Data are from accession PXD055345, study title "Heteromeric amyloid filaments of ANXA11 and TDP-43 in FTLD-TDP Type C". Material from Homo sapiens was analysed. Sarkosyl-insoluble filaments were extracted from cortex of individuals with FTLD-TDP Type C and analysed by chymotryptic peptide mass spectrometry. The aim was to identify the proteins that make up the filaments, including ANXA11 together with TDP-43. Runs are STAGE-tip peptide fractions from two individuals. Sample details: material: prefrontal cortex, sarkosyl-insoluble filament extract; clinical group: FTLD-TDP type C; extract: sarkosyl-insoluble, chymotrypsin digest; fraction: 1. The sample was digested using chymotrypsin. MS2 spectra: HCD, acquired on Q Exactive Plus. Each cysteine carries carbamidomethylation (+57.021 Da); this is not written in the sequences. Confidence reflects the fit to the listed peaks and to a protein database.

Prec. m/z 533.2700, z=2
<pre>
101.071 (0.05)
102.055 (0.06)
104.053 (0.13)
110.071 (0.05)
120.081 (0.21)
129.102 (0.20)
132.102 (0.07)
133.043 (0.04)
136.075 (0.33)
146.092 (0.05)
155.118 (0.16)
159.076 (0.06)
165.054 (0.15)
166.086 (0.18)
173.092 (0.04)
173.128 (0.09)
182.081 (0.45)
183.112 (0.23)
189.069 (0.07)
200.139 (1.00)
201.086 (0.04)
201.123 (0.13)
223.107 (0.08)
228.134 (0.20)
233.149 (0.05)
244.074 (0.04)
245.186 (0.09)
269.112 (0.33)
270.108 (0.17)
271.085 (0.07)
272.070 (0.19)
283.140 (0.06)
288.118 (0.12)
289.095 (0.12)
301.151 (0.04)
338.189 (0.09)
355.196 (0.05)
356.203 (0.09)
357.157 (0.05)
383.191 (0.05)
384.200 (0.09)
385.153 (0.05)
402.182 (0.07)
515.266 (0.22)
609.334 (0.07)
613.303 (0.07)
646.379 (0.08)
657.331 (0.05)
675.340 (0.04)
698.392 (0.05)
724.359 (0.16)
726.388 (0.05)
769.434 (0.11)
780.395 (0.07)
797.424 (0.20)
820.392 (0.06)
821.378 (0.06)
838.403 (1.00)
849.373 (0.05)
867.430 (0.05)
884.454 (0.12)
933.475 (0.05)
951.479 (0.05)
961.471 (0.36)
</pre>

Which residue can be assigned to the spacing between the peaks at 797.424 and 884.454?
gap=87.030; residue=serine (S); residue mass=87.032

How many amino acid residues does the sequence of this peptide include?
Residue count: 9.

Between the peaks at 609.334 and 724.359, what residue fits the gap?
A difference of 115.025 is observed; it matches aspartate (D), residue mass 115.027.

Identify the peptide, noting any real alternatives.
NLNDRLASY
Certainty: very strong

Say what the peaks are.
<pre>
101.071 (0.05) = none
102.055 (0.06) = none
104.053 (0.13) = none
110.071 (0.05) = none
120.081 (0.21) = none
129.102 (0.20) = none
132.102 (0.07) = none
133.043 (0.04) = none
136.075 (0.33) = imm. Y
146.092 (0.05) = none
155.118 (0.16) = none
159.076 (0.06) = int AS
165.054 (0.15) = none
166.086 (0.18) = none
173.092 (0.04) = none
173.128 (0.09) = none
182.081 (0.45) = y(1)
183.112 (0.23) = none
189.069 (0.07) = none
200.139 (1.00) = a(2)
201.086 (0.04) = none
201.123 (0.13) = none
223.107 (0.08) = none
228.134 (0.20) = b(2)
233.149 (0.05) = none
244.074 (0.04) = none
245.186 (0.09) = none
269.112 (0.33) = y(2)
270.108 (0.17) = none
271.085 (0.07) = none
272.070 (0.19) = none
283.140 (0.06) = none
288.118 (0.12) = none
289.095 (0.12) = none
301.151 (0.04) = none
338.189 (0.09) = none
355.196 (0.05) = none
356.203 (0.09) = none
357.157 (0.05) = none
383.191 (0.05) = none
384.200 (0.09) = none
385.153 (0.05) = none
402.182 (0.07) = none
515.266 (0.22) = none
609.334 (0.07) = y(5)
613.303 (0.07) = b(5)
646.379 (0.08) = none
657.331 (0.05) = none
675.340 (0.04) = none
698.392 (0.05) = a(6)
724.359 (0.16) = y(6)
726.388 (0.05) = b(6)
769.434 (0.11) = a(7)
780.395 (0.07) = b(7)-NH3
797.424 (0.20) = b(7)
820.392 (0.06) = y(7)-H2O
821.378 (0.06) = y(7)-NH3
838.403 (1.00) = y(7)
849.373 (0.05) = none
867.430 (0.05) = b(8)-NH3
884.454 (0.12) = b(8)
933.475 (0.05) = y(8)-H2O
951.479 (0.05) = y(8)
961.471 (0.36) = none
</pre>

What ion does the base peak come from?
m/z 838.403 is identified as y(7), representing the last 7 residues (NDRLASY), charge 1+.

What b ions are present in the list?
b2, b5, b6, b7 and b8.